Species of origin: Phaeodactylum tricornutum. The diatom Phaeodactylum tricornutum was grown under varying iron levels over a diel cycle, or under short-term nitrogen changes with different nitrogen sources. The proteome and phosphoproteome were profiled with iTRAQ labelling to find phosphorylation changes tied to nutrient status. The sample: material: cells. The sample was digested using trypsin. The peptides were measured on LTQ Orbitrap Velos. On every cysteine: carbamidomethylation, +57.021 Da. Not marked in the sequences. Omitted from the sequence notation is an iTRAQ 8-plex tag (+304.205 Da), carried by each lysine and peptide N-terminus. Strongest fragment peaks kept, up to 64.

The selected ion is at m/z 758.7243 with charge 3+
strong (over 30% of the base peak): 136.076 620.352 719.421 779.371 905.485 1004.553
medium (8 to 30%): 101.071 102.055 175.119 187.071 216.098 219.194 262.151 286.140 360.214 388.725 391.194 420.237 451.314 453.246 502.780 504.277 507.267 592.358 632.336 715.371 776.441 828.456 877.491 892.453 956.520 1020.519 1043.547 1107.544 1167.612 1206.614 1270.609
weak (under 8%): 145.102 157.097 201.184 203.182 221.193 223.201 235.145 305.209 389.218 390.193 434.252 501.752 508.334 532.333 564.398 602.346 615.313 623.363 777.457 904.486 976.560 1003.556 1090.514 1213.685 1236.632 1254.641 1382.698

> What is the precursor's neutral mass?
Computed: 2273.151 Da. Method: (m/z − 1.00728) × 3.

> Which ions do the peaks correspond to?
175.119 (y1); 262.151 (y2); 391.194 (y3); 504.277 (y4); 632.336 (y5); 779.371 (y6); 390.193 (y6++); 892.453 (y7); 1020.519 (y8); 1107.544 (y9); 1270.609 (y10); 420.237 (b1); 507.267 (b2); 620.352 (b3); 719.421 (b4); 776.441 (b5); 905.485 (b6); 1004.553 (b7); 1167.612 (b8); 1254.641 (b9); 1382.698 (b10); 615.313 (y5-NH3); 715.371 (y6-CH4SO); 828.456 (y7-CH4SO); 501.752 (y8-H2O++); 1043.547 (y9-CH4SO); 1090.514 (y9-NH3); 1206.614 (y10-CH4SO); 602.346 (b3-H2O); 1236.632 (b9-H2O); 592.358 (a3); 877.491 (a6); 976.560 (a7); 157.097 (int. VG); 187.071 (int. GQ(deam)); 216.098 (int. SQ); 286.140 (int. VGQ(deam)); 101.071 (imm. Q); 102.055 (imm. E); 136.076 (imm. Y); 305.209 (intact tag)

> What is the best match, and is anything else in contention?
{"DSIVGQ(deam)VYSQIM(ox)QIESR": "99%"}